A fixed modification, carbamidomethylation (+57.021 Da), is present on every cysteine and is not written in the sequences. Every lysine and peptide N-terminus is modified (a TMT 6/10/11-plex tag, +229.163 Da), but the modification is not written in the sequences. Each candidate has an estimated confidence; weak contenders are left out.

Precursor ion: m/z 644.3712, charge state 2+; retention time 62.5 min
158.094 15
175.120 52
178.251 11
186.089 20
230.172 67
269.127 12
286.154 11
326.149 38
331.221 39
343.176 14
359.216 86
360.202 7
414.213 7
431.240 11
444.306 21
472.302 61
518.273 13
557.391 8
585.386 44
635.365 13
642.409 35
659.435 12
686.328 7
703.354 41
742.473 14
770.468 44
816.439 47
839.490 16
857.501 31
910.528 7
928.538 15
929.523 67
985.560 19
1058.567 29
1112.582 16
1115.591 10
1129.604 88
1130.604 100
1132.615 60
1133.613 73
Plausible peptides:
  EILGQSAGQR (99%)
Mods: only the fixed ones
Theoretical neutral mass: 1286.7146 Da
Mass error: +10.3 ppm
Matched intensity: 65%
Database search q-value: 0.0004
Precursor neutral mass: 1286.728 Da
Residues the ladder does not order: none
Explained peaks:
y1-17 158.094
y1 175.120
int GQ 186.089
tag ion 230.172
y2-17 286.154
a1 331.221
y3-17 343.176
b1 359.216
y3 360.202
y4-17 414.213
y4 431.240
a2 444.306
b2 472.302
y5 518.273
a3 557.391
b3 585.386
p-18^2 635.365
b4 642.409
y7-17 686.328
y7 703.354
a5 742.473
b5 770.468
y8 816.439
b6-18 839.490
b6 857.501
b7-18 910.528
b7 928.538
y9 929.523
b8 985.560

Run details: The sample material stems from Desulfitobacterium hafniense DCB-2. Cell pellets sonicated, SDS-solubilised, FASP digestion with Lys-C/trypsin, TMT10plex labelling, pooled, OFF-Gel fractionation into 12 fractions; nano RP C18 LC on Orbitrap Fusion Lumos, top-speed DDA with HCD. Experimental condition: strain: DCB-2; material: cells; extract: OFF-Gel peptide fraction; fraction: 06. Cleavage enzyme: trypsin. Acquisition: HCD on Orbitrap Fusion Lumos.